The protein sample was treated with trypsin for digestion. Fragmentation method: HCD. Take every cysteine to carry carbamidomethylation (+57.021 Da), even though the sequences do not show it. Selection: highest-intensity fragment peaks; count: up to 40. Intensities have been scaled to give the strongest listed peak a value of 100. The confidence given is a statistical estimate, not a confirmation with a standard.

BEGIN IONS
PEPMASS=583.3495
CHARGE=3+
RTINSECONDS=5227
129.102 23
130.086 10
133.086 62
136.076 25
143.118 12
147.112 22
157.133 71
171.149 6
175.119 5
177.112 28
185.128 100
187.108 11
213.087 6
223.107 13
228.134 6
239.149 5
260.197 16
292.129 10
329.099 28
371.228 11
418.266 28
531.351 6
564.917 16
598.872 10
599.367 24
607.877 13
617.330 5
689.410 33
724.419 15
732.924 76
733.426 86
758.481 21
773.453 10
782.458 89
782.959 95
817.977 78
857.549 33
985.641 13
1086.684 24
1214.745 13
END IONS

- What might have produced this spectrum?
  - IAVSYQTKVNLLSAIK (prob. 99%)

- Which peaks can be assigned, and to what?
  y1-H2O: 129.102
y1-NH3: 130.086
imm(Y): 136.076
y1: 147.112
a2: 157.133
b2: 185.128
internal VS: 187.108
internal NL: 228.134
y2: 260.197
internal YQ: 292.129
b4: 371.228
y4: 418.266
y5: 531.351
y11-H2O++: 598.872
y11-NH3++: 599.367
y11++: 607.877
y12++: 689.410
y13++: 732.924
y13++ iso1: 733.426
y7: 758.481
y14-H2O++: 773.453
y14++: 782.458
y14++ iso1: 782.959
y15++: 817.977
y8: 857.549
y9: 985.641
y10: 1086.684
y11: 1214.745